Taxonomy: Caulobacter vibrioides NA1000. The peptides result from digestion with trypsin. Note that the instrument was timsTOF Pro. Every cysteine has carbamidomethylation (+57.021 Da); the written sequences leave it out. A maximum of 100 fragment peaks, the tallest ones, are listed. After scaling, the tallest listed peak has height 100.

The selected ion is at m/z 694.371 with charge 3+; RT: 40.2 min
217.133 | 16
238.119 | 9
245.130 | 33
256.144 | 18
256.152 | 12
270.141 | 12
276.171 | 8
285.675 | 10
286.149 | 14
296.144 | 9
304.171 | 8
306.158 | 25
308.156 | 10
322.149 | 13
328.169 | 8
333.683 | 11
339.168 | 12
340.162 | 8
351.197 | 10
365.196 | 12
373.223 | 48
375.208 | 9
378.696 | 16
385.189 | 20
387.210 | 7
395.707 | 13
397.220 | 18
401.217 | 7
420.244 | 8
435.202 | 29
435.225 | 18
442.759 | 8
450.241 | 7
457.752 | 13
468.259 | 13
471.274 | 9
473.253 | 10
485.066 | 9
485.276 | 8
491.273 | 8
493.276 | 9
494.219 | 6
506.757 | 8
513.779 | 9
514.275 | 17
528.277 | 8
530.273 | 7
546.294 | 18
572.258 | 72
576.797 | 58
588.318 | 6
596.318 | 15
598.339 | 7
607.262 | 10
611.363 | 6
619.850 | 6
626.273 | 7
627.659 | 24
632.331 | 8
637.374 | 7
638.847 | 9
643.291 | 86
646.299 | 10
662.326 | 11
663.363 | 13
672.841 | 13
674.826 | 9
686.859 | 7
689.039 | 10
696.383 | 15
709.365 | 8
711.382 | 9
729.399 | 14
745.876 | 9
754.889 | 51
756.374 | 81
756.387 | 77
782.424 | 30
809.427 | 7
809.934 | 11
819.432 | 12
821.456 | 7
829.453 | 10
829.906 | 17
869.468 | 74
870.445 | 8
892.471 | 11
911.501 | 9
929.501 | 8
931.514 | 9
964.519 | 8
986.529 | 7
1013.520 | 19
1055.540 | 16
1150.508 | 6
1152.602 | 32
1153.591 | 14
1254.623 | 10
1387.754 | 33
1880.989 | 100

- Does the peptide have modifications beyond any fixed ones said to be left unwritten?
  No modification to report.

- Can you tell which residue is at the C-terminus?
  Arginine [R].

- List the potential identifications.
  SLPFKPASTPWLLAHEMR
Assignment confidence: 0.99
Also possible: none

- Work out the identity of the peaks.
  {"int(PF-CO)": 217.133, "int(PF)": 245.130, "int(FK)": 276.171, "y2": 306.158, "y5++": 322.149, "int(PFK)": 373.223, "y6++": 378.696, "int(PWL)": 397.220, "y3": 435.202, "b10++": 513.779, "y8++": 528.277, "y4": 572.258, "y9++": 576.797, "y5-NH3": 626.273, "y5": 643.291, "y11-NH3++": 662.326, "b12++": 663.363, "b13-NH3++": 711.382, "y13-H2O++": 745.876, "y13++": 754.889, "y6": 756.387, "y14-H2O++": 809.934, "y7": 869.468, "y15++": 892.471, "b9-H2O": 911.501, "b9": 929.501, "y8": 1055.540, "y9": 1152.602, "y16": 1880.989}

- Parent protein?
  ABC-2 type transport system permease protein (CCNA_00880, A0A0H3C6Q8), residues 2 to 19.